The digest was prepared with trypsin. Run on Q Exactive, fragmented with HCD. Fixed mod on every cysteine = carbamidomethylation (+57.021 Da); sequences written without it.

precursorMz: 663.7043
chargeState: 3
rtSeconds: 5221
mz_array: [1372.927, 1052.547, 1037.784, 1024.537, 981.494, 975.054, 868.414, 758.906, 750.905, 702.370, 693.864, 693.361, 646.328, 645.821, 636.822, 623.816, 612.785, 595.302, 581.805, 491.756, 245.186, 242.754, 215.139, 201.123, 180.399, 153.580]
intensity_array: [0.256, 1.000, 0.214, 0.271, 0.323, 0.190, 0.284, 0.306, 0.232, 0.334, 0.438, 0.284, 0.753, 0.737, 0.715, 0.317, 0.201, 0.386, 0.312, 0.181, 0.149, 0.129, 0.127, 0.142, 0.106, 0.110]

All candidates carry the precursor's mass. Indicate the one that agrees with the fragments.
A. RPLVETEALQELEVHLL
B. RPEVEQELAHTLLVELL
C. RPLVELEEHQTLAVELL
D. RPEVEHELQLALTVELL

Pick B, RPEVEQELAHTLLVELL. How many b and y ions match? 1 for A, 8 for B, 2 for C and 2 for D.

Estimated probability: 0.99
What each peak is:
215.14  int TL
245.19  y2
595.30  b10 2+
636.82  b11-H2O 2+
645.82  b11 2+
646.33  b11 2+ isotope
693.36  b12-H2O 2+
693.86  b12-NH3 2+
702.37  b12 2+
758.91  b13 2+
868.41  b7
981.49  b8
1024.54  a9
1052.55  b9